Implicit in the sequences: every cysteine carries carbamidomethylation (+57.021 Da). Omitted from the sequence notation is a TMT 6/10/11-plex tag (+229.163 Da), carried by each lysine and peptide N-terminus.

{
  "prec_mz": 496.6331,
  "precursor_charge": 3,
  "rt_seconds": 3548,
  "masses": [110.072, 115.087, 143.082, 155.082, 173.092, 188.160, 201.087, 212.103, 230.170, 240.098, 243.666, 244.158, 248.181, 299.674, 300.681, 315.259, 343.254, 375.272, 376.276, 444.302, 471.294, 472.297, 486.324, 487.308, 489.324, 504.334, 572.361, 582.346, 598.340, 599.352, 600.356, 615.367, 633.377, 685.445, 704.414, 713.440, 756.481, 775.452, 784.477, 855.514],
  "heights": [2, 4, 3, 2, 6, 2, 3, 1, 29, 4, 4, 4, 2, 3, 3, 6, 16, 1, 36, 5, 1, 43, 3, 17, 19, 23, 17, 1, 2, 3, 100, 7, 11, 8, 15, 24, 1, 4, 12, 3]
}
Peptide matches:
#1 LEQIAAEQK, probability 0.99
PTMs: only the fixed ones | Monoisotopic mass: 1486.8761 Da | Cleavages seen: 8 of 8 | Source protein: RNA-binding protein Raly (RALY, Q9UKM9) | Taxon: Homo sapiens | Stretches of unproven order: none
Peak assignments:
mz,ion
115.087,internal-AA-CO
143.082,internal-AA
173.092,internal-AE-CO
201.087,internal-AE
230.170,intact tag
244.158,y2-NH3++
315.259,a1
343.254,b1
376.276,y1
444.302,a2
472.297,b2
486.324,y2-H2O
487.308,y2-NH3
504.334,y2
572.361,a3
582.346,b3-H2O
600.356,b3
615.367,y3-H2O
633.377,y3
685.445,a4
704.414,y4
713.440,b4
756.481,a5
775.452,y5
784.477,b5
855.514,b6

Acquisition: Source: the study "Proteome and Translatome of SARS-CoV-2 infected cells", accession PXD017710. The sample was prepared from Homo sapiens. Recorded for this sample: run type: fraction series; material: cells; fraction: 4. Protease: trypsin. Fragmentation was carried out by HCD, with Q Exactive HF as the instrument.